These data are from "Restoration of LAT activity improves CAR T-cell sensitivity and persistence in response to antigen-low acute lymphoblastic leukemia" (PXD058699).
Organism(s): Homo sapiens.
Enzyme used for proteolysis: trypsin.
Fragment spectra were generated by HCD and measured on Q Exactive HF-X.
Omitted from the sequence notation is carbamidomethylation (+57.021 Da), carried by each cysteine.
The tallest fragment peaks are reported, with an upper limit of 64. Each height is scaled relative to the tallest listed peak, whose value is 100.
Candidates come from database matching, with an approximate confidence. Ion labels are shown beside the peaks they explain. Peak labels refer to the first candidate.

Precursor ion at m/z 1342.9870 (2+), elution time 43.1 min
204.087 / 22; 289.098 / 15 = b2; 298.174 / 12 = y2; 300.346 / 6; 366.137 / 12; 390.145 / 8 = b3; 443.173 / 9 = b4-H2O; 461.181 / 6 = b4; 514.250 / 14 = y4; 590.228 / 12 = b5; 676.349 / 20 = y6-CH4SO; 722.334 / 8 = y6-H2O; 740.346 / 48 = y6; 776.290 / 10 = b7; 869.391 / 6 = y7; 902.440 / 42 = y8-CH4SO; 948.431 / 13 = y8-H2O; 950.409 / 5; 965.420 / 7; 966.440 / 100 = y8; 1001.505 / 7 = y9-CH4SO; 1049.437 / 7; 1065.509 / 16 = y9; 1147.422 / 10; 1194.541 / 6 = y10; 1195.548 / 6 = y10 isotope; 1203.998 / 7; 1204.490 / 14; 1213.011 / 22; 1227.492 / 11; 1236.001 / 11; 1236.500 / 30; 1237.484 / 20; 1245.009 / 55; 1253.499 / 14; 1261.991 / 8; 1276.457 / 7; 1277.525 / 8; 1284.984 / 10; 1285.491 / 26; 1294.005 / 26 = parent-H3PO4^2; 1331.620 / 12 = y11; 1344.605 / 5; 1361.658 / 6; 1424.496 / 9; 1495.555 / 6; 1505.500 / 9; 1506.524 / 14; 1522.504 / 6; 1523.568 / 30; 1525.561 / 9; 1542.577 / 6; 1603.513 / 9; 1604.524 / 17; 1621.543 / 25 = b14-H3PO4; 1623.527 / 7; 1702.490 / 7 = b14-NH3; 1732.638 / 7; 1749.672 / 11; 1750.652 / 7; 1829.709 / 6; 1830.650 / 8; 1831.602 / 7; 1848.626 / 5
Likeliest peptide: CQTAEADS[+79.9663]ES[+79.9663]DHEVPEPESEM[+15.9949]K[+4.0251] (0.99)
Modifications: phosphorylation on S8, phosphorylation on S10, oxidation on M21 and a SILAC label on K22 | Molecular formula: C99H151[2H]4N27O52P2S2 | Explained intensity: 46% | From protein: Condensin complex subunit 3 (NCAPG, Q9BPX3) | Protein positions: 966-987 | Organism: Homo sapiens | Precursor neutral mass: 2683.959 Da